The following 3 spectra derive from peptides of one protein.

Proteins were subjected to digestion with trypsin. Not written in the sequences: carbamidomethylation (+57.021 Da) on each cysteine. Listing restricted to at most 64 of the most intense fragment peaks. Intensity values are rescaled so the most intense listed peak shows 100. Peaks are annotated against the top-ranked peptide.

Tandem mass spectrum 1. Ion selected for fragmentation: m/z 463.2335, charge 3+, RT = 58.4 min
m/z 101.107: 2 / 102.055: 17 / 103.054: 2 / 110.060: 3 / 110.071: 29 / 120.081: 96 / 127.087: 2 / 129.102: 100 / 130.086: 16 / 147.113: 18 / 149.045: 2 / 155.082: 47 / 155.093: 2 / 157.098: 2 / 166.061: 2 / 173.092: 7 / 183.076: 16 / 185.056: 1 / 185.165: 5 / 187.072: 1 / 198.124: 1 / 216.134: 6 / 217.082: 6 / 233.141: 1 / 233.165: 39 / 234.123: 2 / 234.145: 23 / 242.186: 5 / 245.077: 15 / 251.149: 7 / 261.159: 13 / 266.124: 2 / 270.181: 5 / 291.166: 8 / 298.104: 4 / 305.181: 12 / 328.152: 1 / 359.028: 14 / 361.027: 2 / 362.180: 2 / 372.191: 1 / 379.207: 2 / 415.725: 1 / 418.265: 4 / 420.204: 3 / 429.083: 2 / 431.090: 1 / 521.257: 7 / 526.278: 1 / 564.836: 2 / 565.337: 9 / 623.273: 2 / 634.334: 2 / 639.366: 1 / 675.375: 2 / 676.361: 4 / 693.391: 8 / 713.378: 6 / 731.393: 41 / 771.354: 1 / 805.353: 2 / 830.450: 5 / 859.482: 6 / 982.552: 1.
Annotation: y1 +K = 147.113 | y2 +S = 234.145 | y3 +A = 305.181 | y4 +L = 418.265 | y5 +F = 565.337 | y6 +Q = 693.391 | y7 +H = 830.450 | y7(2+) = 415.725 | y1-18 = 129.102 | y1-17 = 130.086 | y2-18 = 216.134 | y6-18 = 675.375 | y6-17 = 676.361 | b2-18 = 183.076 | b3-18 = 298.104 | b7-18 = 805.353 | a1 = 102.055 | a2 = 173.092 | internal AD = 187.072 | internal DE-28 = 217.082 | internal FL-28 = 233.165 | internal DE = 245.077 | internal LH = 251.149 | internal FL = 261.159 | internal HQ = 266.124 | internal LHQ = 379.207 | internal LHQF = 526.278 | K immonium = 101.107 | H immonium = 110.071 | F immonium = 120.081
Ranking:
1) EADELHQFLASK (0.99)

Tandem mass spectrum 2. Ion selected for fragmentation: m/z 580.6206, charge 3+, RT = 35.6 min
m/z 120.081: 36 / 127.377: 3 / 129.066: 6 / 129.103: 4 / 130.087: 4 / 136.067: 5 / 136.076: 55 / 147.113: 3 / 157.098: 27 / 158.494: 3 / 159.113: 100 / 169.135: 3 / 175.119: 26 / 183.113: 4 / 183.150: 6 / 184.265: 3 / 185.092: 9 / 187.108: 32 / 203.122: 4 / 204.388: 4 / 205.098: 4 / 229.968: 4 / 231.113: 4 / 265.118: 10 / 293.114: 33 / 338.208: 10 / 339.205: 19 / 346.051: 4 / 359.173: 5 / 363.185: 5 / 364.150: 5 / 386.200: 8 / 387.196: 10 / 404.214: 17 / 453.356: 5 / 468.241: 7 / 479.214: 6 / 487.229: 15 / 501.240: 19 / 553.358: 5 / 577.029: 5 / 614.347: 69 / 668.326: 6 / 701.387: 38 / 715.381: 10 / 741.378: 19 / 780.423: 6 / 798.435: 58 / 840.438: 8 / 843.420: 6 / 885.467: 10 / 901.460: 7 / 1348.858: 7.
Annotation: y1 +K = 147.113 | y3 +QE = 404.214 | y5 +PI = 614.347 | y6 +S = 701.387 | y7 +P = 798.435 | y8 +S = 885.467 | b2 +SV = 187.108 | b4 +YE = 479.214 | y1-18 = 129.103 | y1-17 = 130.087 | y3-18 = 386.200 | y7-18 = 780.423 | a2 = 159.113 | internal AG = 129.066 | internal SP-28 = 157.098 | internal SP = 185.092 | internal GF = 205.098 | internal YE-28 = 265.118 | internal YE = 293.114 | internal PIQ = 339.205 | internal YEA = 364.150 | F immonium = 120.081 | Y immonium = 136.076
Ranking:
1) SVYEAGFTSPSPIQEK (0.99)

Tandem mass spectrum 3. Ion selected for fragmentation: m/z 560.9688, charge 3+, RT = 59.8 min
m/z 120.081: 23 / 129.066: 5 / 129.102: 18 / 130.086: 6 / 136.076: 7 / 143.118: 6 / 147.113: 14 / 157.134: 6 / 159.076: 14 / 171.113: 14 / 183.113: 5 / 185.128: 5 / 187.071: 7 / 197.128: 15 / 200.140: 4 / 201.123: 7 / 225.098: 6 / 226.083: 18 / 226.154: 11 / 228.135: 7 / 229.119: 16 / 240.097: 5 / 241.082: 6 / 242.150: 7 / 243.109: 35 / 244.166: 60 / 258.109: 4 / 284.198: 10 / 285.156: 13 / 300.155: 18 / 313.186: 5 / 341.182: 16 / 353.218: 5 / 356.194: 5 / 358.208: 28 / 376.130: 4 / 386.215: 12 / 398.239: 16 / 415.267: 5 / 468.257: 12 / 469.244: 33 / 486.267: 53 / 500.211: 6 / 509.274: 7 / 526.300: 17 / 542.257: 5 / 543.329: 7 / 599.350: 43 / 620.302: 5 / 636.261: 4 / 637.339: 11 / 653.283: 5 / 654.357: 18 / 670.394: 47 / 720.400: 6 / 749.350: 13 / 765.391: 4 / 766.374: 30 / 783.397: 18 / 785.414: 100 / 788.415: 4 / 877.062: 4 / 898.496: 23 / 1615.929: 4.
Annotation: y1 +K = 147.113 | y2 +P = 244.166 | y3 +N = 358.208 | y4 +Q = 486.267 | y5 +I = 599.350 | y6 +A = 670.394 | y7 +D = 785.414 | y8 +I = 898.496 | b2 +IG = 171.113 | b3 +L = 284.198 | b4 +N = 398.239 | b5 +Q = 526.300 | b6 +Q = 654.357 | b7 +E = 783.397 | y1-18 = 129.102 | y1-17 = 130.086 | y2-18 = 226.154 | y3-17 = 341.182 | y4-18 = 468.257 | y4-17 = 469.244 | b5-17 = 509.274 | b7-18 = 765.391 | b7-17 = 766.374 | a2 = 143.118 | internal AI-28 = 157.134 | internal DA-28 = 159.076 | internal AI = 185.128 | internal DA = 187.071 | internal LN-28 = 200.140 | internal ID-28 = 201.123 | internal LN = 228.135 | internal ID = 229.119 | internal QE-18 = 240.097 | internal IQ = 242.150 | internal NQ = 243.109 | internal QE = 258.109 | internal GLN = 285.156 | internal IDA = 300.155 | internal AIQ = 313.186 | internal LNQ = 356.194 | internal NQQE = 500.211
Ranking:
1) IGLNQQEIDAIQNPK (0.99)

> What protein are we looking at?
DEAD-box ATP-dependent RNA helicase RhpA (rhpA, O25029, Helicobacter pylori).

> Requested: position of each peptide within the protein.
SVYEAGFTSPSPIQEK (34-49), EADELHQFLASK (269-280), IGLNQQEIDAIQNPK (436-450).

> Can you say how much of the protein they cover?
Coverage by residue: 43 of 492 (9%).